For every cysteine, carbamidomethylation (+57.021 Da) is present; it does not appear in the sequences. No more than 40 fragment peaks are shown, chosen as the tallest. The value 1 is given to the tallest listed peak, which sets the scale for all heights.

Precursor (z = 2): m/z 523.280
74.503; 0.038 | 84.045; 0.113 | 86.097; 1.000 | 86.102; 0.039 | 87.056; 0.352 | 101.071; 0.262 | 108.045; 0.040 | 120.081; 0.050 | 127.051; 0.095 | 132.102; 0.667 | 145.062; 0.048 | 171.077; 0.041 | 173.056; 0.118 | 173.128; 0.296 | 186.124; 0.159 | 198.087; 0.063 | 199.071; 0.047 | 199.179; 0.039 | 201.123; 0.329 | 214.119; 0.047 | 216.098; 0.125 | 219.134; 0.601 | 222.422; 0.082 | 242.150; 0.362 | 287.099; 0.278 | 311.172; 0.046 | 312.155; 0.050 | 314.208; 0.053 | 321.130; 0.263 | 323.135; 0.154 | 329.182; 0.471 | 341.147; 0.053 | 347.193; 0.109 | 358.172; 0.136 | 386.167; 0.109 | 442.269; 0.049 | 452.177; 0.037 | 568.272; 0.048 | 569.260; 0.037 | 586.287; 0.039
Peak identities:
132.102,y1
219.134,y2
347.193,y3
173.056,b2
287.099,b3
386.167,b4
586.287,b6
201.123,y2-H2O
329.182,y3-H2O
442.269,y4-H2O
568.272,b6-H2O
569.260,b6-NH3
145.062,a2
358.172,a4
186.124,int. NV-CO
198.087,int. QS-H2O
214.119,int. NV
216.098,int. QS
242.150,int. IQ
314.208,int. SLI
84.045,imm. Q-NH3
86.097,imm. L/I
87.056,imm. N
101.071,imm. Q
Candidate: GDNVSLIQSL
Confidence: almost certain
PTMs: none
Molecular formula: C44H76N12O17
Calculated monoisotopic mass: 1044.5451 Da
Matched intensity: 80%
Backbone bonds with an ion: 7 of 9
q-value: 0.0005
Source protein: Small nuclear ribonucleoprotein E (VDGE_00399, A0A366NRC7)
Protein positions: 85-94
Taxon: Verticillium dahliae
Order taken from the database: G1-D2, S5-L6

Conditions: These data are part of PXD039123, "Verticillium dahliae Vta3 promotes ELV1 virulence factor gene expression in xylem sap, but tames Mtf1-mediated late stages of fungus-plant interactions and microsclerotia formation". The sample was obtained from Verticillium dahliae JR2. Experimental condition: strain: JR2; material: mycelium; medium: potato dextrose medium; time: 5 days growth; extract: GFP-Trap pull-down eluate. Digested with trypsin. The mass spectrometer was Q Exactive HF. Peaks come from MaxQuant's processed lists, in which most multiply charged fragments are given as 1+.